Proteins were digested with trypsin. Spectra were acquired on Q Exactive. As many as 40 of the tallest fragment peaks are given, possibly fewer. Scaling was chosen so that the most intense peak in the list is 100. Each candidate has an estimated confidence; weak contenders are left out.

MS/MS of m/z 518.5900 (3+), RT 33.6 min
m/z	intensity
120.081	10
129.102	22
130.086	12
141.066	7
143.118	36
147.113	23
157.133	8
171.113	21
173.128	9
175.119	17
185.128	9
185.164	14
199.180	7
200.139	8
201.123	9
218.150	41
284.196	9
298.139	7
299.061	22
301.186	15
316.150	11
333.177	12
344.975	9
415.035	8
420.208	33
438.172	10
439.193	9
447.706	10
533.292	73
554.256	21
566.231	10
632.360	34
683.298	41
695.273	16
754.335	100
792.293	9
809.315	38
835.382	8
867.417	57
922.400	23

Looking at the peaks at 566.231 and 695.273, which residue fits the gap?
Difference 129.042, in line with glutamate (E) (residue mass 129.043).

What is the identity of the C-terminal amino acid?
Lysine, written K.

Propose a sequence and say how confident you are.
ADNHQENLVLSDAK (very high, 99%)

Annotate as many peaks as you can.
147.113,y1
218.150,y2
333.177,y3
420.208,y4
533.292,y5
632.360,y6
438.172,b4
566.231,b5
695.273,b6
809.315,b7
922.400,b8
129.102,y1-H2O
130.086,y1-NH3
200.139,y2-H2O
201.123,y2-NH3
316.150,y3-NH3
792.293,b7-NH3

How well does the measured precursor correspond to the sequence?
By calculation the m/z is 518.5900, which means an error of 0.0 ppm.

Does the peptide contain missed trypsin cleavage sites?
It has none.